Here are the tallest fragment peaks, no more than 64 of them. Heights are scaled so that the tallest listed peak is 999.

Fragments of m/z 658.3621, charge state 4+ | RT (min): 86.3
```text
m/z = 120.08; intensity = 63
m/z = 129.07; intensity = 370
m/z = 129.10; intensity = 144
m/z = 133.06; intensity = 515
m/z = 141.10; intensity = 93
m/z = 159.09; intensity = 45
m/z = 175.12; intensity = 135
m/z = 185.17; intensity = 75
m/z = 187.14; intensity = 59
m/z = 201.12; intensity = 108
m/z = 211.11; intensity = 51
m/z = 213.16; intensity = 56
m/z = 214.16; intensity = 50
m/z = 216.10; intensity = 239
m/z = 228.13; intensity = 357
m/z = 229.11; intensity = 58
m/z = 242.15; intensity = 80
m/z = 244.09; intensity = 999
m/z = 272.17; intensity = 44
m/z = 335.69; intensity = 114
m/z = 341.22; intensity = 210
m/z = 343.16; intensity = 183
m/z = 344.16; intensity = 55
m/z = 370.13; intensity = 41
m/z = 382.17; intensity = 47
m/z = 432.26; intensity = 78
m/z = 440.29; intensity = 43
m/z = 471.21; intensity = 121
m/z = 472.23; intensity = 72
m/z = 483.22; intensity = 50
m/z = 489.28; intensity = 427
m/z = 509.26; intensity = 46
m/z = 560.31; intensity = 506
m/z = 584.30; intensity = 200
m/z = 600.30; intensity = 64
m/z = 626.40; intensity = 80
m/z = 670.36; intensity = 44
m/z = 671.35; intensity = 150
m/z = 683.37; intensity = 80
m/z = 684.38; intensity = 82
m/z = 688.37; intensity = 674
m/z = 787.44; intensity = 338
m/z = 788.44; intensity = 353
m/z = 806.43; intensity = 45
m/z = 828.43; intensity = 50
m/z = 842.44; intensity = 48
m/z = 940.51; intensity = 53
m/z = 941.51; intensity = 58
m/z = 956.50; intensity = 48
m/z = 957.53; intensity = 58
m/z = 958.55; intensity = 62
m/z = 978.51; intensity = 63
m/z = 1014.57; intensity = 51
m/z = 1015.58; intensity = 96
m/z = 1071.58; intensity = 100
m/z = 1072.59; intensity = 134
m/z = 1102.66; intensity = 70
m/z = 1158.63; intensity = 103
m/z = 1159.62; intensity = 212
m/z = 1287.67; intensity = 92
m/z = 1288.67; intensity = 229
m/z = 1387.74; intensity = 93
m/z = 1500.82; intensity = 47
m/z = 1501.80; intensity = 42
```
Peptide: IWDLEGKIIVDELKQEVISTSSK [60%]
Measured neutral mass: 2629.419 Da
Ions assigned: y5+ (509.26), y9+ (978.51), b7+ (842.44), b17+++ (670.36), y1-H2O+ (129.10), a2+ (272.17), imm W (159.09)

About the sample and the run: The sample derives from Homo sapiens. Conditions of this sample: strain: HEK-293T; material: nuclear extract; extract: mNeonGreen-Trap immunoprecipitation. The enzyme used for digestion was trypsin. The instrument was Orbitrap Exploris 480, and the fragmentation method was HCD.